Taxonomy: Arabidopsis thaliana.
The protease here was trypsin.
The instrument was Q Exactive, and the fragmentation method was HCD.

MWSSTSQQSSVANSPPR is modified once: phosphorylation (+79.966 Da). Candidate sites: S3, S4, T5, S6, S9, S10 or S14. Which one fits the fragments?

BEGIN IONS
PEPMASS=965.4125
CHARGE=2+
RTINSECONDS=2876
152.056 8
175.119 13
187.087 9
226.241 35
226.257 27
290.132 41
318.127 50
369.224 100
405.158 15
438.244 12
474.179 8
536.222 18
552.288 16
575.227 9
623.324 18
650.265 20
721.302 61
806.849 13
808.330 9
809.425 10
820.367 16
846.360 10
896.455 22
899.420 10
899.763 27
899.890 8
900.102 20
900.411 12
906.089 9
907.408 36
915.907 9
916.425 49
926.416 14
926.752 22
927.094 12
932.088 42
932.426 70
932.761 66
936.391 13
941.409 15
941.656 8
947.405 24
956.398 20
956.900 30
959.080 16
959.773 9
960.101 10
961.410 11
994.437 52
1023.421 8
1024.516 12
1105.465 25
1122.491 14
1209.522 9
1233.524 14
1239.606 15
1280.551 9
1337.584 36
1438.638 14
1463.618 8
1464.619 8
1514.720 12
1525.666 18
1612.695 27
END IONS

There is a fit between y4 at 536.222, y5 at 650.265 and y6 at 721.302 and S14, and none between y4 at 536.222, y5 at 650.265 and y6 at 721.302 and S10. ion(s): y5 at 650.265, y6 at 721.302 and y8 at 907.408 | fits: S14 | does not fit: S9. On the basis of y6 at 721.302, y8 at 907.408 and y9 at 994.437, the site that fits is S14, not S6. The position is S14, as in MWSSTSQQSSVANS(+79.97)PPR.

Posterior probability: 99%
Assignments:
- 175.119: y1
- 369.224: y3
- 536.222: y4
- 650.265: y5
- 721.302: y6
- 820.367: y7
- 907.408: y8
- 994.437: y9
- 1122.491: y10
- 1337.584: y12
- 1438.638: y13
- 1525.666: y14
- 1612.695: y15
- 806.849: y15^2
- 899.890: y16^2
- 318.127: b2
- 405.158: b3
- 808.330: b7
- 936.391: b8
- 1023.421: b9
- 1209.522: b11
- 1280.551: b12
- 438.244: y4-98
- 552.288: y5-98
- 623.324: y6-98
- 809.425: y8-98
- 896.455: y9-98
- 1024.516: y10-98
- 1105.465: y10-17
- 1233.524: y11-17
- 1239.606: y12-98
- 1514.720: y15-98
- 474.179: b4-18
- 575.227: b5-18
- 1463.618: b14-98
- 290.132: a2
- 916.425: prec-98^2
- 956.398: prec-18^2
- 956.900: prec-17^2
- 1464.619: b14-98 13C